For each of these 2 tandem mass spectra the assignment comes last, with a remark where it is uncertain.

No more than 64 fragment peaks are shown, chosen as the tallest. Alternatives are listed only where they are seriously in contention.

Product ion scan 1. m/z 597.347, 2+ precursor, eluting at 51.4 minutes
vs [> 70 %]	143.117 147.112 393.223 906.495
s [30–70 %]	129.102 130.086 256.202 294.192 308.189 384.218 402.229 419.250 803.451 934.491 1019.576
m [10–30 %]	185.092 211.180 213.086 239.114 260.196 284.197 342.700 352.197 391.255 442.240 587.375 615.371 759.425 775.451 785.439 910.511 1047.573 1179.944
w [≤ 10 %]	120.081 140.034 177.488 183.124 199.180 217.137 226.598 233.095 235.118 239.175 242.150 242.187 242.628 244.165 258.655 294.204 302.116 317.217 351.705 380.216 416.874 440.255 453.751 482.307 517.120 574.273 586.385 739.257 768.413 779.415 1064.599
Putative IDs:
- [Delta:H(2)C(2)]-RVHPVSTMIK (prob. 0.75)
Assigned peaks:
* 129.102 = y1-H2O+
* 130.086 = y1-NH3+
* 147.112 = y1+
* 183.124 = b1+
* 233.095 = internal-TM
* 235.118 = internal-HP
* 242.187 = y2-H2O+
* 260.196 = y2+
* 308.189 = b5++
* 342.700 = b6-H2O++
* 351.705 = b6++
* 391.255 = a3+
* 393.223 = b7-H2O++
* 402.229 = b7++
* 419.250 = b3+
* 587.375 = a5+
* 615.371 = b5+
* 775.451 = a7+
* 785.439 = b7-H2O+
* 803.451 = b7+
* 906.495 = a8+
* 934.491 = b8+
* 1019.576 = a9+
* 1047.573 = b9+

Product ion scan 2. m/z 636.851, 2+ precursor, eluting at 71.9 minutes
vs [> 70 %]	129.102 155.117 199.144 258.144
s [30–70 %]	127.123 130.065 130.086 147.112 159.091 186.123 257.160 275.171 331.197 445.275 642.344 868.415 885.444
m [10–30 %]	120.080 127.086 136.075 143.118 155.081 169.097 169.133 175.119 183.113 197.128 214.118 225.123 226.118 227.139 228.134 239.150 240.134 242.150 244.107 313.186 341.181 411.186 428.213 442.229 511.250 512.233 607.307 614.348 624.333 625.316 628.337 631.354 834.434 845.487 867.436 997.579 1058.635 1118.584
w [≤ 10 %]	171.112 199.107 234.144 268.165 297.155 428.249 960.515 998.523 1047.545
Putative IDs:
- [Delta:H(2)C(2)]-KSADTLWGIQK (prob. 0.90)
PTMs: an acetaldehyde adduct on the N-terminus | Calculated monoisotopic mass: 1271.6874 Da | Bond coverage: 9 of 10
Assigned peaks:
* 127.123 = a1+
* 129.102 = y1-H2O+
* 130.086 = y1-NH3+
* 143.118 = internal-GI-CO
* 147.112 = y1+
* 155.117 = b1+
* 159.091 = Imm-W
* 171.112 = internal-GI
* 225.123 = b2-NH3+
* 242.150 = b2+
* 244.107 = internal-WG
* 257.160 = y2-H2O+
* 258.144 = y2-NH3+
* 275.171 = y2+
* 313.186 = b3+
* 411.186 = b4-NH3+
* 428.213 = b4+
* 428.249 = y4-NH3+
* 445.275 = y4+
* 511.250 = b5-H2O+
* 512.233 = b5-NH3+
* 614.348 = a6+
* 624.333 = b6-H2O+
* 625.316 = b6-NH3+
* 628.337 = prec-NH3++
* 631.354 = y5+
* 642.344 = b6+
* 845.487 = y7+
* 867.436 = b8-H2O+
* 868.415 = b8-NH3+
* 885.444 = b8+
* 960.515 = y8+
* 998.523 = b9+
* 1118.584 = y10+

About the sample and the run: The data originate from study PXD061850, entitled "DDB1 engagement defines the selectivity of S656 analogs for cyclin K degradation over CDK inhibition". The biological source of the sample is Homo sapiens. The proteins were cleaved with trypsin. Which instrument and fragmentation? Q Exactive HF and HCD.